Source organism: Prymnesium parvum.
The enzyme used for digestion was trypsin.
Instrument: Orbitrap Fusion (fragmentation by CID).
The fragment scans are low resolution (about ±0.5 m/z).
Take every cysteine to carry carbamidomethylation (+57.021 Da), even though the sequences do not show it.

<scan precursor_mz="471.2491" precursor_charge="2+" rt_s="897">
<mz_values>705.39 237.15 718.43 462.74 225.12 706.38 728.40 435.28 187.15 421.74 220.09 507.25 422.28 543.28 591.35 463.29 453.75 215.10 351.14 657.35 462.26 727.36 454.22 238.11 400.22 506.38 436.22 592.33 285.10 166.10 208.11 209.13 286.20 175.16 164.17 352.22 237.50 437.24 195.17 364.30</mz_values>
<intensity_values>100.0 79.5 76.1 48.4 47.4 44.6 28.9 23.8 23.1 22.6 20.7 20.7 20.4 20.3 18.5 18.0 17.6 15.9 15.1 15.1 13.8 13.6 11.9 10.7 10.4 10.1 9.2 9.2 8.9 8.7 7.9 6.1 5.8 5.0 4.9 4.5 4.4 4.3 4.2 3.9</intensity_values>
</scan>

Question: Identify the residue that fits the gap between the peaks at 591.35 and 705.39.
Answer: Gap: 114.04 | Match: asparagine (N) | Residue mass: 114.04

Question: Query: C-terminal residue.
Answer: R, that is, arginine.

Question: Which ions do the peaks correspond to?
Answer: y1 +R = 175.16; y3 +PY = 435.28; y5 +GV = 591.35; y6 +N = 705.39; y7²⁺ +H = 421.74; b2 +VH = 237.15; b3 +N = 351.14; b5 +GV = 507.25; parent-H2O²⁺ = 462.74; b3+i = 352.22; y3+i = 436.22; y5+i = 592.33; y6+i = 706.38

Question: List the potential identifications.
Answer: VHNGVPYR - 0.99

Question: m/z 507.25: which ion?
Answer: It is b5 at m/z 507.25: the first 5 residues (VHNGV), charge 1+.